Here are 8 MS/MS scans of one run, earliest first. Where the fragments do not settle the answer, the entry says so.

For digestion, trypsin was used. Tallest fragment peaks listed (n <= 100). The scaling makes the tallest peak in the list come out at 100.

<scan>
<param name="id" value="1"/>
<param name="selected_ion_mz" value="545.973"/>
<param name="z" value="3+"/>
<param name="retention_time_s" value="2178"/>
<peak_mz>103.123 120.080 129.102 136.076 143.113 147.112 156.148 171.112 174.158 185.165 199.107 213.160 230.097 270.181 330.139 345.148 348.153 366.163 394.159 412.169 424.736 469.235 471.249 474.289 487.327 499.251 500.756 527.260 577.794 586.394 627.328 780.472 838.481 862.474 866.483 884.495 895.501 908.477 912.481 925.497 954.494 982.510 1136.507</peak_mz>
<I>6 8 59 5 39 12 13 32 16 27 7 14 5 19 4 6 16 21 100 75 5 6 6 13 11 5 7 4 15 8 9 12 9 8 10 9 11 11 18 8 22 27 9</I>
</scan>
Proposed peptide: AVVIVGDSN[+0.9840]GHVGLGIK
Conf.: near certain
Assigned peaks: 147.112 is y1, 487.327 is y5, 586.394 is y6, 780.472 is y8, 895.501 is y9, 577.794 is y12^2+, 627.328 is y13^2+, 171.112 is b2, 270.181 is b3, 129.102 is y1-18

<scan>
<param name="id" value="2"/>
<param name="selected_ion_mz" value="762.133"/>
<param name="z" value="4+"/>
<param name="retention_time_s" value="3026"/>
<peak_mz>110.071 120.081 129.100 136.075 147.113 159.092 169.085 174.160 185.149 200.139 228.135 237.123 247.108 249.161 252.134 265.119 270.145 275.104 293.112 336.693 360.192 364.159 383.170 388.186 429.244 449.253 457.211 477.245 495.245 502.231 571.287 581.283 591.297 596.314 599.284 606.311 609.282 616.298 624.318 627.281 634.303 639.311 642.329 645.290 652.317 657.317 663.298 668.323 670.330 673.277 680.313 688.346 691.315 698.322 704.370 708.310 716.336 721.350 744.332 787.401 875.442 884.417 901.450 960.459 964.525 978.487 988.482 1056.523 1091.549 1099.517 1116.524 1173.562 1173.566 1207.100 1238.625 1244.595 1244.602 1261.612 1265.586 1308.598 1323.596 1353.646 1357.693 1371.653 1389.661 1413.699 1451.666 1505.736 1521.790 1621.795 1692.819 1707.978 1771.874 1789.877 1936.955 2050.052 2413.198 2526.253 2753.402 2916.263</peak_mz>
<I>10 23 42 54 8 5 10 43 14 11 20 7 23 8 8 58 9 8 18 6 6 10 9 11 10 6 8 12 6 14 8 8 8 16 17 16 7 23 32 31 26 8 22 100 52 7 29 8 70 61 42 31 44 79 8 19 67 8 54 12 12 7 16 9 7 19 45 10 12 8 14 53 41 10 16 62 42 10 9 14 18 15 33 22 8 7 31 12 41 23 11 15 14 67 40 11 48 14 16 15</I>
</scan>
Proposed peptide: EYLNLPEHIFPATYLAGQSGDQRP[+15.9949]QGK
Conf.: toss-up
Assigned peaks: 147.113 is y1, 901.450 is y8, 988.482 is y9, 1116.524 is y10, 1173.562 is y11, 1244.595 is y12, 1357.693 is y13, 1621.795 is y15, 1692.819 is y16, 1789.877 is y17, 1936.955 is y18, 2050.052 is y19, 2413.198 is y22, 1207.100 is y22^2+, 2526.253 is y23, 2753.402 is y25, 293.112 is b2, 884.417 is y8-17, 1099.517 is y10-17, 670.330 is y13-18^2+, 1771.874 is y17-18, 960.459 is y18-17^2+, 275.104 is b2-18, 388.186 is b3-18, 502.231 is b4-18, 616.298 is b5-17, 1091.549 is b9-18, 1238.625 is b10-18, 265.119 is a2, 252.134 is internal PAT-18, 270.145 is internal PAT, 364.159 is internal PEH, 477.245 is internal LPEH, 624.318 is internal PEHIF, 110.071 is immonium H, 120.081 is immonium F, 136.075 is immonium Y

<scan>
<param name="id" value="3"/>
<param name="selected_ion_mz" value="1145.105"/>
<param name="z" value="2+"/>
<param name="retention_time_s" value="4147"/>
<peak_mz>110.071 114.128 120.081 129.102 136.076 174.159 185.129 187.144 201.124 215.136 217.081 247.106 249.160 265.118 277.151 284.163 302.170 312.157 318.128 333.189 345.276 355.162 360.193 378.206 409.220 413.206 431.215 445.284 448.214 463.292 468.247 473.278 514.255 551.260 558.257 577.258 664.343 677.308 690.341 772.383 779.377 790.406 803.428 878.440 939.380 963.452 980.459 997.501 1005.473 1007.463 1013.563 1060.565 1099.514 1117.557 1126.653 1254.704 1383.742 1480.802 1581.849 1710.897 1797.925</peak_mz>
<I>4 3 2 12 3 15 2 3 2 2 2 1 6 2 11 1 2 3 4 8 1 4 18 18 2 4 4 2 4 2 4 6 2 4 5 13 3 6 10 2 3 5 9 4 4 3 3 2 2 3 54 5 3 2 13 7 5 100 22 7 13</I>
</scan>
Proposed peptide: IYTISETPEQLPILIEDASR at M+1
Conf.: near certain
Assigned peaks: 333.189 is y3, 448.214 is y4, 577.258 is y5, 690.341 is y6, 803.428 is y7, 1013.563 is y9, 1126.653 is y10, 1254.704 is y11, 1383.742 is y12, 1480.802 is y13, 1581.849 is y14, 1710.897 is y15, 1797.925 is y16, 277.151 is b2, 378.206 is b3, 360.193 is b3-18, 473.278 is b4-18, 790.406 is b7-18, 249.160 is a2, 201.124 is internal IS, 217.081 is internal SE, 247.106 is internal YT-18, 265.118 is internal YT, 284.163 is internal TIS-18, 302.170 is internal TIS, 318.128 is internal SET, 355.162 is internal PEQ, 431.215 is internal TISE, 468.247 is internal PEQL, 136.076 is immonium Y

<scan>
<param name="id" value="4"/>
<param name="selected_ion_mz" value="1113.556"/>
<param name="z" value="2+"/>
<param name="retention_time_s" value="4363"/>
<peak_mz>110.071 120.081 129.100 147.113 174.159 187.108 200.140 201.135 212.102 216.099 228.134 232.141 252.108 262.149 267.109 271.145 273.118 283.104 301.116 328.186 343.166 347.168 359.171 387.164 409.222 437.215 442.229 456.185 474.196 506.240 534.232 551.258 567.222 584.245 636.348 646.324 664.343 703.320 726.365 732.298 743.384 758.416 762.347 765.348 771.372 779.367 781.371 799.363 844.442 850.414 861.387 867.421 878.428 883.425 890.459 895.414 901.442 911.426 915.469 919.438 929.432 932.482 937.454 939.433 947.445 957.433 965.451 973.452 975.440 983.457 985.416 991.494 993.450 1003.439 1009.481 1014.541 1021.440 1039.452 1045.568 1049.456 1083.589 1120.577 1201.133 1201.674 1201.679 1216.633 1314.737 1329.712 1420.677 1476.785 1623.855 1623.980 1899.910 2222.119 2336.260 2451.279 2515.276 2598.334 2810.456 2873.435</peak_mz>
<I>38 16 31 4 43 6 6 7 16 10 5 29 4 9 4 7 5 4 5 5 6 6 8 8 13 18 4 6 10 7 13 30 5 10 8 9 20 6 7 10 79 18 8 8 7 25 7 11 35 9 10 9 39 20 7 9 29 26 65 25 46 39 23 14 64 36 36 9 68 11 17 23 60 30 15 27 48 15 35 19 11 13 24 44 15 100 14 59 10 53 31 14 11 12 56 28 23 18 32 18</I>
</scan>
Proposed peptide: NTNGSQFFITTVATPWLDGR at M+1
Conf.: near certain
Assigned peaks: 232.141 is y2, 347.168 is y3, 646.324 is y5, 743.384 is y6, 915.469 is y8, 1014.541 is y9, 1216.633 is y11, 1329.712 is y12, 1476.785 is y13, 1623.855 is y14, 216.099 is b2, 387.164 is b4, 474.196 is b5, 1009.481 is b9, 726.365 is y6-17, 456.185 is b5-18, 584.245 is b6-18, 732.298 is b7-17, 273.118 is internal TNG, 120.081 is immonium F

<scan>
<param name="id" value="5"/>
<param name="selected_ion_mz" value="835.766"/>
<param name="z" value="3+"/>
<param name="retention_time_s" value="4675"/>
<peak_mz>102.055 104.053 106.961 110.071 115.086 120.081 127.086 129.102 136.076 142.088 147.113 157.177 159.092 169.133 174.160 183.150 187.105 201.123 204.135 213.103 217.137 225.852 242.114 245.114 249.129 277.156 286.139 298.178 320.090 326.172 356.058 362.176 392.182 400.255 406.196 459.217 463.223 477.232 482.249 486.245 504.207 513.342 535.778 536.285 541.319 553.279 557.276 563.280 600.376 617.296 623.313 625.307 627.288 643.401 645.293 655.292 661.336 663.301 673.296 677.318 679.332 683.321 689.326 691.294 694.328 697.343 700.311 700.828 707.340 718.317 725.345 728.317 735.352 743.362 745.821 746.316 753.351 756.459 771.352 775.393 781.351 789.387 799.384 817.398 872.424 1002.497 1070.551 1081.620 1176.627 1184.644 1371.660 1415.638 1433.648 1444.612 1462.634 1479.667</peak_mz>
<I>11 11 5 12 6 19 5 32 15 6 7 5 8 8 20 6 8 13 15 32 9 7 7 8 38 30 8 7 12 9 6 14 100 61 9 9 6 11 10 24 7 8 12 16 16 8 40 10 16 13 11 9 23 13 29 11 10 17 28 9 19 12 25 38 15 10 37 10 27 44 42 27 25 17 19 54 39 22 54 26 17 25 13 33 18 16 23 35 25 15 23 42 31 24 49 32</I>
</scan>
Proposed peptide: LYEAVQAIGM[+15.9949]DLCPDLGVSIPVGK at M+1
Conf.: near certain
Assigned peaks: 147.113 is y1, 204.135 is y2, 400.255 is y4, 513.342 is y5, 600.376 is y6, 756.459 is y8, 1081.620 is y11, 541.319 is y11^2+, 1184.644 is y12, 277.156 is b2, 406.196 is b3, 477.232 is b4, 775.393 is b7, 129.102 is y1-18, 187.105 is y2-17, 459.217 is b4-18, 102.055 is immonium E, 104.053 is immonium M, 136.076 is immonium Y

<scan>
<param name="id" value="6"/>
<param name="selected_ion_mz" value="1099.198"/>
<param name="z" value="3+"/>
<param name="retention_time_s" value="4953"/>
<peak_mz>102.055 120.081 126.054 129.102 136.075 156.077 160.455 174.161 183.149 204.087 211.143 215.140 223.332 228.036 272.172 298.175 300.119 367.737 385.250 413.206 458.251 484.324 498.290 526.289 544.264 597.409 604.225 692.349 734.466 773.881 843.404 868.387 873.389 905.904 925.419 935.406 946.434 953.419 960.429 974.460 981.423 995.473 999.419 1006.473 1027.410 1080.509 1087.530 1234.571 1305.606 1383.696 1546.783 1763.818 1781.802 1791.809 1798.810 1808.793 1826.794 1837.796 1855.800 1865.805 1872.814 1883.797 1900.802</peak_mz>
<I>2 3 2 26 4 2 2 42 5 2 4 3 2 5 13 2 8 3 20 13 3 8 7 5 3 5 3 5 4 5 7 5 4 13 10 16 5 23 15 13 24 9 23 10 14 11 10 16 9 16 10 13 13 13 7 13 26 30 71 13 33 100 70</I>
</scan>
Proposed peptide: LPSDITTDMLMAINCEYGSFDNEHLVLPR at M+1
Conf.: very likely
Assigned peaks: 272.172 is y2, 385.250 is y3, 484.324 is y4, 597.409 is y5, 734.466 is y6, 367.737 is y6^2+, 1383.696 is y12, 692.349 is y12^2+, 1546.783 is y13, 773.881 is y13^2+, 211.143 is b2, 298.175 is b3, 413.206 is b4, 526.289 is b5, 843.404 is b8, 974.460 is b9, 1087.530 is b10, 183.149 is a2, 498.290 is a5, 102.055 is immonium E, 120.081 is immonium F, 136.075 is immonium Y

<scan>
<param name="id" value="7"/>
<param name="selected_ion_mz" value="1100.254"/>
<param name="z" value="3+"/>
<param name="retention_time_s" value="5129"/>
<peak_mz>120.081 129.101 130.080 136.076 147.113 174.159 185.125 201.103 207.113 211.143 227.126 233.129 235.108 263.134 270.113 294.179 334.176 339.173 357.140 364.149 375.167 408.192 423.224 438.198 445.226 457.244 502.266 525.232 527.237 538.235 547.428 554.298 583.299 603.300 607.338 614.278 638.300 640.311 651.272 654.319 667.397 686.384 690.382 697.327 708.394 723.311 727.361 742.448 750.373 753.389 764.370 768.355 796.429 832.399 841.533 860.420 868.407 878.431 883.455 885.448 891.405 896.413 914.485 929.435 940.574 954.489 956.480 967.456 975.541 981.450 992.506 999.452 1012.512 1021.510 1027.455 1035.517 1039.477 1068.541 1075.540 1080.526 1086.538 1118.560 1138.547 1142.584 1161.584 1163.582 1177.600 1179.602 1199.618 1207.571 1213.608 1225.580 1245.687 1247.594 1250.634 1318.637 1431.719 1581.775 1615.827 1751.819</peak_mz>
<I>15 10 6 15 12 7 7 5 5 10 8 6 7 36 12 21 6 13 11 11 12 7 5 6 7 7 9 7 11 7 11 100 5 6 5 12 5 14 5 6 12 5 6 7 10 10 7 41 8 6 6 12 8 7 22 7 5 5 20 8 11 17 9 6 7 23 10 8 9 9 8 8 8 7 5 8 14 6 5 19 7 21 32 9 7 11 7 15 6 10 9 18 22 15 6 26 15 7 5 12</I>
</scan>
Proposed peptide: AYEYLGAQPGLPEITLATYFGTVVPNLSAIK at M+2
Conf.: likely
Assigned peaks: 147.113 is y1, 742.448 is y7, 940.574 is y9, 235.108 is b2, 364.149 is b3, 697.327 is b6, 768.355 is b7, 896.413 is b8, 1163.582 is b11, 129.101 is y1-18, 207.113 is a2, 120.081 is immonium F, 136.076 is immonium Y

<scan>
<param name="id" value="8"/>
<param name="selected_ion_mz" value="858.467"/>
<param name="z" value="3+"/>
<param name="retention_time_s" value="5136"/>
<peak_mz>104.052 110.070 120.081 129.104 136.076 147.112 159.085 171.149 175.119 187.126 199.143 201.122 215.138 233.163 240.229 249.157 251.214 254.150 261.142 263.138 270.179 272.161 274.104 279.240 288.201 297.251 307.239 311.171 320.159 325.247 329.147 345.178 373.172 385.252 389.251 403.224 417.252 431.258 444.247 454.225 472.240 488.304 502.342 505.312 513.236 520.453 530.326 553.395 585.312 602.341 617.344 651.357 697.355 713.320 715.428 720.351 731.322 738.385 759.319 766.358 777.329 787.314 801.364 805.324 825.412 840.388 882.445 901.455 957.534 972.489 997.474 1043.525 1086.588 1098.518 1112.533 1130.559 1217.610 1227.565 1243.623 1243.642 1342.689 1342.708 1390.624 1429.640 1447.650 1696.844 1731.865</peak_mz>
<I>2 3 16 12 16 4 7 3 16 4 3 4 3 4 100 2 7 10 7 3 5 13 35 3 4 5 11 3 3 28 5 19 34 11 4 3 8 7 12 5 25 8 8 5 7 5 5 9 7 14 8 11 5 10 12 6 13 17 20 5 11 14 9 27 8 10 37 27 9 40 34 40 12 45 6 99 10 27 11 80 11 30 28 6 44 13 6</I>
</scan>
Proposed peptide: ATVLIETLPAAFQMEEIIWQLR at M+1
Conf.: likely
Assigned peaks: 175.119 is y1, 288.201 is y2, 602.341 is y4, 715.428 is y5, 957.534 is y7, 1086.588 is y8, 1217.610 is y9, 1731.865 is y14, 272.161 is b3, 385.252 is b4, 585.312 is y4-17, 738.385 is y11-17^2+, 254.150 is b3-18, 104.052 is immonium M, 120.081 is immonium F